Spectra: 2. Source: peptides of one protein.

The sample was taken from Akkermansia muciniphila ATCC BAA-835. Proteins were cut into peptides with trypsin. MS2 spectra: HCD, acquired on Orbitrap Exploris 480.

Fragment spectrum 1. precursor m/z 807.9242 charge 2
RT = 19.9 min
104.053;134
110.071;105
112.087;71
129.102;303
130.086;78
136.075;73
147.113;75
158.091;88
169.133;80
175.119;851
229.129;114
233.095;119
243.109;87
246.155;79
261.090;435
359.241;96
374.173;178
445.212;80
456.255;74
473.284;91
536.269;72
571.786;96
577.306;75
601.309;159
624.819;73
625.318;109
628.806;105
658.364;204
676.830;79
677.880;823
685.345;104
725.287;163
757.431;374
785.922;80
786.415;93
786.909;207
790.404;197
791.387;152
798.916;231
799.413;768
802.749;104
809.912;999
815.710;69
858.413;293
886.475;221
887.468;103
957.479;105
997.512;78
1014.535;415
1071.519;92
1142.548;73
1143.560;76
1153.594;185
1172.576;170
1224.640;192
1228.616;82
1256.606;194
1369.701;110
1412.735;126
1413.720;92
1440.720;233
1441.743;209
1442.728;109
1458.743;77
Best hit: MEIARQEVNANLAR
Confidence: 99%
Other candidates: none found
Fragment ions:
104.053	immonium M
112.087	immonium R-NH3
158.091	y1-NH3
175.119	y1
229.129	y2-NH3
233.095	a2
246.155	y2
261.090	b2
359.241	y3
374.173	b3
445.212	b4
456.255	y4-NH3
473.284	y4
536.269	b9++
571.786	b10++
577.306	y10-NH3++
601.309	b5
628.806	b11++
658.364	y6
676.830	b12-NH3++
677.880	y12++
685.345	b12++
757.431	y7
798.916	precursor-H2O++
799.413	precursor-NH3++
858.413	b7
886.475	y8
957.479	b8
997.512	y9-NH3
1014.535	y9
1071.519	b9
1142.548	b10
1143.560	b10 iso1
1153.594	y10-NH3
1224.640	y11-NH3
1228.616	a11
1256.606	b11
1369.701	b12
1412.735	a13
1440.720	b13

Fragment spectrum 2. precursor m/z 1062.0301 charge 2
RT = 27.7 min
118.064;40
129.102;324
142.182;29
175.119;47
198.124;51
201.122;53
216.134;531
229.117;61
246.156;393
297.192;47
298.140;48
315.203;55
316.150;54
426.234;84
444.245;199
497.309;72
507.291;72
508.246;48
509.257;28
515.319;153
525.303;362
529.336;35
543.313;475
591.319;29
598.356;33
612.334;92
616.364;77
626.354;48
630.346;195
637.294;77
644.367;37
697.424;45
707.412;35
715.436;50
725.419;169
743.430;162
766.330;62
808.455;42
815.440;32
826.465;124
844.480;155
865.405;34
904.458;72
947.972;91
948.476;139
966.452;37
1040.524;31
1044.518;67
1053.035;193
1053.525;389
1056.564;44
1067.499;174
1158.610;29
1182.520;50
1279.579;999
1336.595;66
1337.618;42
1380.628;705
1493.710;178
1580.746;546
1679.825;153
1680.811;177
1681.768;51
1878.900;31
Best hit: EVSKVSITPDTTVEEFDAR
Confidence: 99%
Other candidates: none found
Fragment ions:
175.119	y1
198.124	internal SK-H2O
201.122	a2
216.134	internal SK
229.117	b2
246.156	y2
297.192	internal VSK-H2O
298.140	b3-H2O
315.203	internal VSK
316.150	b3
426.234	b4-H2O
444.245	b4
508.246	y4
515.319	a5
525.303	b5-H2O
543.313	b5
612.334	b6-H2O
630.346	b6
637.294	y5
715.436	a7
725.419	b7-H2O
743.430	b7
766.330	y6
826.465	b8-H2O
844.480	b8
865.405	y7
904.458	y16++
947.972	y17++
948.476	y17++ iso1
966.452	y8
1056.564	b10
1067.499	y9
1182.520	y10
1279.579	y11
1380.628	y12
1493.710	y13
1580.746	y14
1679.825	y15

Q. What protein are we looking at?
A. Band 7 protein (Amuc_1175, B2URB5).

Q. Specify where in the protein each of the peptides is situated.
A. EVSKVSITPDTTVEEFDAR (72-90), MEIARQEVNANLAR (255-268).

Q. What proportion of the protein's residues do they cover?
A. Out of 350 residues, 33; that is 9%.